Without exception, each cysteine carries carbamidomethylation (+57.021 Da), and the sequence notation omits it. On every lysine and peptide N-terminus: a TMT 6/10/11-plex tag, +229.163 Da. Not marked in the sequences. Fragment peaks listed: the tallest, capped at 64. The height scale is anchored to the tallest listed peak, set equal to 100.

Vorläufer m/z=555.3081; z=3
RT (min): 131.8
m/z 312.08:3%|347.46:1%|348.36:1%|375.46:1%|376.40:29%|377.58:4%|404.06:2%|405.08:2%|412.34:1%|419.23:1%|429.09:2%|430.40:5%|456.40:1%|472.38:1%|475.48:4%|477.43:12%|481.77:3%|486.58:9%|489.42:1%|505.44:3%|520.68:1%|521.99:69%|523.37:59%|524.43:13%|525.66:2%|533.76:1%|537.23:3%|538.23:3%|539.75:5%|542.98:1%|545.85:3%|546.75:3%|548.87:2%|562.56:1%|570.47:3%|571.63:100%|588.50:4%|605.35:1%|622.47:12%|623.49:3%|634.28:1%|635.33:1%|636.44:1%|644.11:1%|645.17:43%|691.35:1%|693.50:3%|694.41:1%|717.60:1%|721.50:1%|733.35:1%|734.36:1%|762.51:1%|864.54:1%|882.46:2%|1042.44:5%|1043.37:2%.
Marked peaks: y1 376.40, y1 iso1 377.58, y5++ 429.09, b6-H2O++ 477.43, b6++ 486.58, y2-H2O 505.44, b7++ 521.99, y2 523.37, y2 iso1 524.43, y7++ 545.85, b8++ 571.63, y3 622.47, y3 iso1 623.49, b9++ 645.17, y4 693.50, y4 iso1 694.41, b7 1042.44, b7 iso1 1043.37
Proposed peptide: DTQFSYAVFK
Probability: 99%
Modified residues: only the fixed ones
Monoisotopic mass: 1662.9023 Da
Precursor mass error: +0.1 ppm
Bond coverage: 6 of 9
Source protein: Immunoglobulin superfamily member 8 (IGSF8, Q969P0)
Position in protein: 83-92
Organism: Homo sapiens

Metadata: Biological source: Homo sapiens. Enzymatic digestion was performed using trypsin. Fragmentation was carried out by CID, with Orbitrap Fusion Lumos as the instrument. Low-resolution MS/MS; allow 0.5 m/z on fragment masses.